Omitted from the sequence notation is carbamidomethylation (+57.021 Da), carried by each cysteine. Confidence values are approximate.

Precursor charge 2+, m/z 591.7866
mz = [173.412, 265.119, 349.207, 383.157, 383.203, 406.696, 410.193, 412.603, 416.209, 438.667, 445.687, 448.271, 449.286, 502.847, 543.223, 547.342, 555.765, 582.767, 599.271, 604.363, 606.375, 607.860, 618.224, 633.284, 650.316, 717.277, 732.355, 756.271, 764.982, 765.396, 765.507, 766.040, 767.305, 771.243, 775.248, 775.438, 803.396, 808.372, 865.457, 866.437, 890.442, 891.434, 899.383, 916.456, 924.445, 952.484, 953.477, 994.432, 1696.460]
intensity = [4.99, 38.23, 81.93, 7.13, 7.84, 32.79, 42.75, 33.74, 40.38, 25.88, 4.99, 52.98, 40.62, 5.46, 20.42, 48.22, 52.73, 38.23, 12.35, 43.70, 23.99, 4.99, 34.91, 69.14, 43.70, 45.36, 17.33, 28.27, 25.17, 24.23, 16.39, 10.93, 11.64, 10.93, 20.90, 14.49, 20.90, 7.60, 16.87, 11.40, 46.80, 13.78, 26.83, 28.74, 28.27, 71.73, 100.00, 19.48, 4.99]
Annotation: 349.21 -> y3 +TTK | 448.27 -> y4 +V | 547.34 -> y5 +V | 604.36 -> y6 +G | 865.46 -> y8 +TC | 952.48 -> y9 +S | 618.22 -> b6-H2O | 717.28 -> b7-H2O
Top hit: ETSTCGVVTTK (99%)
Chemical formula: C47H83N13O20S | Theoretical neutral mass: 1181.5598 Da | Matched intensity: 28% | Bond coverage: 6 of 10 | Neutral mass: 1181.559 Da

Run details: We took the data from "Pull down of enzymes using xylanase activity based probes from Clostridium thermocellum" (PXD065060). Sample species: Acetivibrio thermocellus DSM 2360. Sample conditions: strain: DSM 2360; material: secretome; medium: MTC medium with cellobiose. Protease: trypsin. MS used: timsTOF HT.